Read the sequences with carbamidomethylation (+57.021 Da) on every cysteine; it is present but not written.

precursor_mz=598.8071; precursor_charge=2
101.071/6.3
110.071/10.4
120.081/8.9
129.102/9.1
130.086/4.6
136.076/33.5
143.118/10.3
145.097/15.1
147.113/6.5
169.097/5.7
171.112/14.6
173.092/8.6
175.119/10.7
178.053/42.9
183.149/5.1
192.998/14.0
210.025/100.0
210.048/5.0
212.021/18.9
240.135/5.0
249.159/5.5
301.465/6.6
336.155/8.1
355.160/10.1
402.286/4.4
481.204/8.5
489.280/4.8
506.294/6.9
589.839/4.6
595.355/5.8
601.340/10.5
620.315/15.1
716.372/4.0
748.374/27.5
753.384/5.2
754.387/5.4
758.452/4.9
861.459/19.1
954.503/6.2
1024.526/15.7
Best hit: TAYLQMNSLR (high, 99%)
Modified residues: none
Formula: C51H85N15O16S
Monoisotopic mass: 1195.6019 Da
Precursor error: -1.9 ppm
Share of listed intensity explained: 32%
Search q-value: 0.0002
Neutral mass: 1195.600 Da
Peak annotations: {"Imm-Q": 101.071, "Imm-Y": 136.076, "a2": 145.097, "b2": 173.092, "y1": 175.119, "b3": 336.155, "y4": 489.280, "y5": 620.315, "y6": 748.374, "y7": 861.459, "y8": 1024.526}

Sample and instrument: Taxon: Sus scrofa domesticus. The enzyme used for digestion was trypsin. Instrument: Q Exactive HF; fragmentation: HCD.